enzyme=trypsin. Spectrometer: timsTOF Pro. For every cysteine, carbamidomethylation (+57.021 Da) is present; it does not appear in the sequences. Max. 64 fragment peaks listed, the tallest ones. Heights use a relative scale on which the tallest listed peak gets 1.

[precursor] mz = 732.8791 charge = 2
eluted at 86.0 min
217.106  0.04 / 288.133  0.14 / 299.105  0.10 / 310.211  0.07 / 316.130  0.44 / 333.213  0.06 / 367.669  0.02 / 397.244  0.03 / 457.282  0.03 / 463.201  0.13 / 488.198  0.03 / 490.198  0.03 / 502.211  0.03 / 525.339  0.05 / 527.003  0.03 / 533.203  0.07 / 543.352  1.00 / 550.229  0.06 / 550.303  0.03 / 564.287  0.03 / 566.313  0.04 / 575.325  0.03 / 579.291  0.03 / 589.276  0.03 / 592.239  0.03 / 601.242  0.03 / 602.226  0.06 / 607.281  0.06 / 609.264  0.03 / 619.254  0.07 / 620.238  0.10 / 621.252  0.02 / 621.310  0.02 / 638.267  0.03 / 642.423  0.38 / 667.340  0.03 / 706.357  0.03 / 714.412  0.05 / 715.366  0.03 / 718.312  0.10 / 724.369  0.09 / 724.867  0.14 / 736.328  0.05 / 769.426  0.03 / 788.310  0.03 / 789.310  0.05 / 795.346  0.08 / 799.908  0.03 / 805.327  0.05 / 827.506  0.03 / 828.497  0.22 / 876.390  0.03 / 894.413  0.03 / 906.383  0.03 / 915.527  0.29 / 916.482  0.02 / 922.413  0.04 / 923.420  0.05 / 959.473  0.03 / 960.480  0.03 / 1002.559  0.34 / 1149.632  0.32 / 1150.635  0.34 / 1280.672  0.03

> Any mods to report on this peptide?
None.

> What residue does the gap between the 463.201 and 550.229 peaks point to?
Spacing 87.028 -> serine (S), residue mass 87.032.

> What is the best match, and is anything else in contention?
- WEFSSWVPLVSK (prob. 0.99)

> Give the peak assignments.
288.133 a2, 310.211 internal VPL, 316.130 b2, 333.213 y3, 397.244 internal PLVS, 463.201 b3, 525.339 y5-H2O, 543.352 y5, 550.229 b4, 566.313 y10-H2O++, 575.325 y10++, 619.254 b5-H2O, 642.423 y6, 724.369 precursor-NH3++, 724.867 precursor-NH3++ isotope, 805.327 b6-H2O, 828.497 y7, 894.413 a7, 915.527 y8, 922.413 b7, 923.420 b7 isotope, 1002.559 y9, 1149.632 y10, 1150.635 y10 isotope